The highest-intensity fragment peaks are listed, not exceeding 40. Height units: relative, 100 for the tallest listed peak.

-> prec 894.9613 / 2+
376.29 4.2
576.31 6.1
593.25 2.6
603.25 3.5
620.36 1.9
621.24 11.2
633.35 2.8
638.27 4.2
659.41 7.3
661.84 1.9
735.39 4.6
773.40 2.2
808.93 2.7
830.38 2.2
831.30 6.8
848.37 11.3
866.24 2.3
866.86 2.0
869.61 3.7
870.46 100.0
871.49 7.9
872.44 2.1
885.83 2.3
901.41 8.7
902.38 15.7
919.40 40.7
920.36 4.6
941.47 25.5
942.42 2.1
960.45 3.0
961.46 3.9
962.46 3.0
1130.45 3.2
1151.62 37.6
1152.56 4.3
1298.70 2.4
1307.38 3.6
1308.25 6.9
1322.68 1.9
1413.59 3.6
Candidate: DGFFGNPLAPNPADK(tmt) [firm, 99%]
Elemental formula: C79[13C]4H122N19[15N]O24; Theoretical neutral mass: 1787.9045 Da; Mass error: +2.0 ppm; Bond coverage: 10 of 14; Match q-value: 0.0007; Taxon: Homo sapiens; Neutral mass: 1787.908 Da
What each peak is:
376.29 4.2 y1
576.31 6.1 y9 2+
593.25 2.6 ?
603.25 3.5 ?
620.36 1.9 b6-H2O
621.24 11.2 b6-NH3
633.35 2.8 y10 2+
638.27 4.2 b6
659.41 7.3 y4
661.84 1.9 ?
735.39 4.6 ?
773.40 2.2 y5
808.93 2.7 y13 2+
830.38 2.2 b8-H2O
831.30 6.8 b8-NH3
848.37 11.3 b8
866.24 2.3 ?
866.86 2.0 ?
869.61 3.7 ?
870.46 100.0 y6
871.49 7.9 y6 13C
872.44 2.1 ?
885.83 2.3 precursor-H2O 2+
901.41 8.7 b9-H2O
902.38 15.7 b9-NH3
919.40 40.7 b9
920.36 4.6 b9 13C
941.47 25.5 y7
942.42 2.1 y7 13C
960.45 3.0 ?
961.46 3.9 ?
962.46 3.0 ?
1130.45 3.2 b11
1151.62 37.6 y9
1152.56 4.3 y9 13C
1298.70 2.4 b13
1307.38 3.6 ?
1308.25 6.9 ?
1322.68 1.9 y11
1413.59 3.6 b14

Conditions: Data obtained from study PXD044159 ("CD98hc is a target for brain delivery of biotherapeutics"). The specimen is from Homo sapiens. Digestion enzyme: trypsin. Peptides were fragmented with CID and the spectra were recorded on Orbitrap Fusion. Expect fragment mass errors of up to 0.5 m/z.